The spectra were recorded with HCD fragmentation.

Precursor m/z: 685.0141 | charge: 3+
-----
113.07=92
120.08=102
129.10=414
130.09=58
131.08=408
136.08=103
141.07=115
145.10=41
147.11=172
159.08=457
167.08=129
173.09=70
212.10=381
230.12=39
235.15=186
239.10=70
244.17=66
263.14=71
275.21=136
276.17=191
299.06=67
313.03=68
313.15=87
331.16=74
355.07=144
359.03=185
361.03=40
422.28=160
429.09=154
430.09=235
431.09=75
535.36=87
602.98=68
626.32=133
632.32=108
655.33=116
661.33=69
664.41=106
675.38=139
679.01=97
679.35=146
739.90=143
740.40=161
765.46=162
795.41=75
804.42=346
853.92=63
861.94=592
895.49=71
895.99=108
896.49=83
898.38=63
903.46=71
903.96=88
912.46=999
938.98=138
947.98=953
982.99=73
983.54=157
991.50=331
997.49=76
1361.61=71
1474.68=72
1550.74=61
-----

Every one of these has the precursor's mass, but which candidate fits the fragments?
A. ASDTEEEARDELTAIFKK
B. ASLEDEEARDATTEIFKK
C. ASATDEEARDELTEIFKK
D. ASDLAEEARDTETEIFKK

Candidate C, ASATDEEARDELTEIFKK.

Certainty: very strong, 99%
Peak labels: y15 2+ 912.46 | y16 2+ 947.98 | y14 2+ 861.94 | b2 159.08 | y1-H2O 129.10 | a2 131.08 | b3-H2O 212.10 | y13 2+ 804.42 | y17 2+ 991.50 | int. FK 276.17 | y1 147.11 | y6 765.46 | y12 2+ 13C 740.40 | y3 422.28 | p-H2O 3+ 13C 679.35 | y12 2+ 739.90 | y11 2+ 675.38 | y16-H2O 2+ 938.98 | y2 275.21 | b2-H2O 141.07 | y16 3+ 632.32 | y5 664.41 | imm(F) 120.08 | p-H2O 3+ 679.01 | y15-NH3 2+ 903.96 | y4 535.36 | b4-H2O 313.15 | y13-H2O 2+ 795.41 | b4 331.16 | y17-NH3 2+ 982.99 | y15-H2O 2+ 903.46 | int. AT 173.09 | y17 3+ 661.33 | y1-NH3 130.09 | int. AT-CO 145.10 | b3 230.12